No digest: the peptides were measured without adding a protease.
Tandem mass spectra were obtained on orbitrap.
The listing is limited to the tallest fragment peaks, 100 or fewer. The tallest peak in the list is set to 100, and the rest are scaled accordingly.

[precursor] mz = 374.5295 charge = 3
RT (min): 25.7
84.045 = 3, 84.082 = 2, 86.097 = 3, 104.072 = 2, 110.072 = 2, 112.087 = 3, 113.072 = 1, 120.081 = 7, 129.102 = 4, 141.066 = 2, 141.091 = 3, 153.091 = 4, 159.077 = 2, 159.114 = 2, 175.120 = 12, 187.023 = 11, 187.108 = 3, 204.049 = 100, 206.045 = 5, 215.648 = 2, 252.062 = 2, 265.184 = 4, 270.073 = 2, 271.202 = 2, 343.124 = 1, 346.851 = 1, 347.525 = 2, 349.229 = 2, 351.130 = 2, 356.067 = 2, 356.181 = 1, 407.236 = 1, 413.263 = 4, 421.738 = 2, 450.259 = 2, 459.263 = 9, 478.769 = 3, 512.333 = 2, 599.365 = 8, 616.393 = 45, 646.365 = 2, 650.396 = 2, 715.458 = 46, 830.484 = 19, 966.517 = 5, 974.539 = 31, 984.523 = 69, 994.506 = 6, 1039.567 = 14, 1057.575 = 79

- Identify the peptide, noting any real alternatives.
  M[Oxidation]GSDVSVVRR
Conf.: 99%

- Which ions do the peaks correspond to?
  immonium R-NH3 = 112.087 | b2-CH4SO = 141.066 | y1 = 175.120 | y3²⁺ = 215.648 | y4²⁺ = 265.184 | b4-CH4SO = 343.124 | y6-H2O²⁺ = 349.229 | y7-NH3²⁺ = 407.236 | y3-NH3 = 413.263 | y8-H2O²⁺ = 450.259 | y8²⁺ = 459.263 | y9-H2O²⁺ = 478.769 | y4-NH3 = 512.333 | y5-NH3 = 599.365 | y5 = 616.393 | y6 = 715.458 | y7 = 830.484 | y9 = 974.539

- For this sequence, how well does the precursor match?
  Expected m/z 374.5292; deviation +0.7 ppm.